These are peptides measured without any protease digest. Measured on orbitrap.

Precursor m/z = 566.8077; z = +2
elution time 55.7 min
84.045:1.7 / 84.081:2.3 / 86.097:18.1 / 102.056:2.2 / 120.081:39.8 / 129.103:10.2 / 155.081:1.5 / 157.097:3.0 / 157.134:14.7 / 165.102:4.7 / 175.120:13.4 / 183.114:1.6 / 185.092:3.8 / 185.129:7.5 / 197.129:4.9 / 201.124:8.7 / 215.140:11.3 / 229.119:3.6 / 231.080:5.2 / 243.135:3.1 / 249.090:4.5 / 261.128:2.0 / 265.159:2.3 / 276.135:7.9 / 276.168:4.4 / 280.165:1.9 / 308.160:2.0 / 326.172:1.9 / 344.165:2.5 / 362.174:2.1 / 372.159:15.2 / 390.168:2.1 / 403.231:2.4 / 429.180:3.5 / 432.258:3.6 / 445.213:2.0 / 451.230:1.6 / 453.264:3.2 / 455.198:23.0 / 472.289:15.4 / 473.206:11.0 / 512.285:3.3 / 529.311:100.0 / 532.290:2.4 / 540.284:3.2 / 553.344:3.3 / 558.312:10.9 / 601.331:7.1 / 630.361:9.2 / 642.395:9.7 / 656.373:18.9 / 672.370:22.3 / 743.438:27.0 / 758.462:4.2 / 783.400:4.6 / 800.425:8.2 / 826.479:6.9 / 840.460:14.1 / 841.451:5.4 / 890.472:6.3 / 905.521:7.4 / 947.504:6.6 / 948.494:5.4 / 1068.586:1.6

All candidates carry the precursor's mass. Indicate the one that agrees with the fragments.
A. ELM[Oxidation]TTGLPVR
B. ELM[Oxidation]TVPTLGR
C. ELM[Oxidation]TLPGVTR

Which one? C, ELM[Oxidation]TLPGVTR. Count the b and y ions that match: 6 for A, 6 for B and 10 for C.

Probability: 0.99
Marked peaks: {"175.120": "y(1)", "276.168": "y(2)", "432.258": "y(4)", "529.311": "y(5)", "265.159": "y(5)²⁺", "642.395": "y(6)", "743.438": "y(7)", "890.472": "y(8)", "243.135": "b(2)", "390.168": "b(3)", "512.285": "y(5)-NH3", "826.479": "y(8)-CH4SO", "326.172": "b(3)-CH4SO", "372.159": "b(3)-H2O", "473.206": "b(4)-H2O", "102.056": "a(1)", "215.140": "a(2)", "362.174": "a(3)", "129.103": "int. GV-CO", "155.081": "int. PG", "157.097": "int. GV", "183.114": "int. VT-H2O", "201.124": "int. VT", "231.080": "int. M[Oxidation]T-H2O", "249.090": "int. M[Oxidation]T", "261.128": "int. LM[Oxidation]", "84.045": "imm. E-H2O", "86.097": "imm. L/I"}